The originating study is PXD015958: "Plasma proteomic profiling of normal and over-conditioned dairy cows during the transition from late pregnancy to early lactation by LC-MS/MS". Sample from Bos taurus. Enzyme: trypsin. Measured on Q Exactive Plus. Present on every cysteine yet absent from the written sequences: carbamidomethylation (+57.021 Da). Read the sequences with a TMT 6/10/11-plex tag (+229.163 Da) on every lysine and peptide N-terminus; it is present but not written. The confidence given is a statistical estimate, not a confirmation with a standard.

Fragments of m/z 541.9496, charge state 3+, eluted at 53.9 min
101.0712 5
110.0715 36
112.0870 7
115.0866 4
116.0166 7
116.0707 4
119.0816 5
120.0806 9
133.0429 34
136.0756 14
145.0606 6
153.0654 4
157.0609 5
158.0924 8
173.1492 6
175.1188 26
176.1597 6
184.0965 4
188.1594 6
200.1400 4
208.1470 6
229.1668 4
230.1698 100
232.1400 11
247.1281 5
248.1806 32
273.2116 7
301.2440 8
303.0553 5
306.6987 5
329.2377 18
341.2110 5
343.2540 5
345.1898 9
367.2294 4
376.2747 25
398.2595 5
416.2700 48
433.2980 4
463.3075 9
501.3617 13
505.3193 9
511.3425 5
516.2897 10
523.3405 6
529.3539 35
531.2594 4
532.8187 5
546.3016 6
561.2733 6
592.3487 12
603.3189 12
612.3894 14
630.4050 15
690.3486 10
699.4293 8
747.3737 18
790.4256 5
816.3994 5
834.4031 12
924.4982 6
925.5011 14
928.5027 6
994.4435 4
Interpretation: VSITCSGSSGNIGR (confident, 99%)
Molecular formula: C62[13C]4H115N20[15N]O24S
Precursor mass error: +1.3 ppm
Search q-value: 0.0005
Protein: Ig lamda chain variable region (A0A6B9SDW4)
Peak identities:
175.12: y1
232.14: y2
516.29: y5
603.32: y6
690.35: y7
747.37: y8
834.40: y9
994.44: y10
329.24: b1
416.27: b2
529.35: b3
630.41: b4
790.43: b5
158.09: y1-NH3
816.40: y9-H2O
398.26: b2-H2O
511.34: b3-H2O
612.39: b4-H2O
301.24: a1
501.36: a3
112.09: immonium R-NH3
133.04: immonium C(cam)
230.17: cleaved tag